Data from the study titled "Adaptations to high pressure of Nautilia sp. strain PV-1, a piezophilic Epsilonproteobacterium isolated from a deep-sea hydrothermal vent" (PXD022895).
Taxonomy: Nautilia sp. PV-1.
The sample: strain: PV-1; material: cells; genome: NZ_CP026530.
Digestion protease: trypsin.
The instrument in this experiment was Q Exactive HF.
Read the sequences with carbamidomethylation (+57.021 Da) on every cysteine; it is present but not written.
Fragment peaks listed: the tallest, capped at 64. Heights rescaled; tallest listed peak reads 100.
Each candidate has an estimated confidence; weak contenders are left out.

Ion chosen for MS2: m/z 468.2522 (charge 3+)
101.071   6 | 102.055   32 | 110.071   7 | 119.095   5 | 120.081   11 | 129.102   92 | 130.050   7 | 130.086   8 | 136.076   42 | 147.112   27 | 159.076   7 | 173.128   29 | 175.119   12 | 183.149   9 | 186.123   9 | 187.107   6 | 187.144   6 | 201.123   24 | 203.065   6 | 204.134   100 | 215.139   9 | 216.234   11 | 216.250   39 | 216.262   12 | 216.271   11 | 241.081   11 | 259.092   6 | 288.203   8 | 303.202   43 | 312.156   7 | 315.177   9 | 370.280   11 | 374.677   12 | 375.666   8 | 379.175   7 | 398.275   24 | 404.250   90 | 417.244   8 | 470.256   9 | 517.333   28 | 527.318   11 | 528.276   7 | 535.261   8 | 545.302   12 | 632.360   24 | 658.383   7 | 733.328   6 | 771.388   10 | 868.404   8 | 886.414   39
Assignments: 147.112 (y1); 204.134 (y2); 303.202 (y3); 404.250 (y4); 517.333 (y5); 632.360 (y6); 398.275 (b4); 527.318 (b5); 771.388 (b7); 886.414 (b8); 129.102 (y1-H2O); 130.086 (y1-NH3); 186.123 (y2-H2O); 187.107 (y2-NH3); 868.404 (b8-H2O); 370.280 (a4); 173.128 (int TV-CO); 187.144 (int IT-CO); 201.123 (int TV); 215.139 (int IT); 241.081 (int EE-H2O); 259.092 (int EE); 102.055 (immonium E)
Top hit: KIGVEEDDITVGK
Conf.: 99%
Calculated mass: 1401.7351 Da; Share of listed intensity explained: 69%; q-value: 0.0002; Order taken from the database: K1-V4, E6-D7